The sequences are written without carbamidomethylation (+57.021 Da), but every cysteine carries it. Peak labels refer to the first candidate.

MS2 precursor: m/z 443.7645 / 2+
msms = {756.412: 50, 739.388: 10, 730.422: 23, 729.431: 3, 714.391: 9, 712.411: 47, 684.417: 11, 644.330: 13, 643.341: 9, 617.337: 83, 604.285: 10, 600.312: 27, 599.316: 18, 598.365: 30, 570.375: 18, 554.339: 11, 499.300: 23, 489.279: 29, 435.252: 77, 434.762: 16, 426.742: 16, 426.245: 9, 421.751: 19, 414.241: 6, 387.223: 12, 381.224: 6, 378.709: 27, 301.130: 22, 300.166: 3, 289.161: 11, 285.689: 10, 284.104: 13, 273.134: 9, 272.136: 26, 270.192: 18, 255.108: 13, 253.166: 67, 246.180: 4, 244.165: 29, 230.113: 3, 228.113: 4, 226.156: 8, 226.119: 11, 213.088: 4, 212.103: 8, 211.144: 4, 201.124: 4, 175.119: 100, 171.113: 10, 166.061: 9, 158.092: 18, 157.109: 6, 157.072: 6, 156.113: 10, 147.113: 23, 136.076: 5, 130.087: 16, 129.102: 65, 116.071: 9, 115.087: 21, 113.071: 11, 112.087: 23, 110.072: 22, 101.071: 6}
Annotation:
175.119	y1 +R
289.161	y2 +N
489.279	y4 +TV
617.337	y5 +Q
387.223	y6++ +R
270.192	b2 +IR
499.300	b4 +QT
598.365	b5 +V
712.411	b6 +N
157.109	y1-H2O
158.092	y1-NH3
272.136	y2-NH3
600.312	y5-NH3
300.166	y5-H2O++
756.412	y6-NH3
378.709	y6-NH3++
253.166	b2-NH3
381.224	b3-NH3
570.375	a5
684.417	a6
434.762	precursor-H2O++
435.252	precursor-NH3++
201.124	int TV
212.103	int QT-H2O
230.113	int QT
101.071	Q immonium
112.087	R-NH3 immonium
Proposed sequence: IRQTVNR (0.99)
PTMs: none; Calculated mass: 885.5144 Da; Error: -0.0 ppm; Matched intensity: 60%; Backbone bonds with an ion: 6 of 6; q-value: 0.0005; Order not fixed by the main ion series: none

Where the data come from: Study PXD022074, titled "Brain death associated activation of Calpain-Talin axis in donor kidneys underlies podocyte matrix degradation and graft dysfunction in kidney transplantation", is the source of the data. The origin of the sample is Homo sapiens. Enzymatic digestion was performed using trypsin. Source instrument: Q Exactive HF.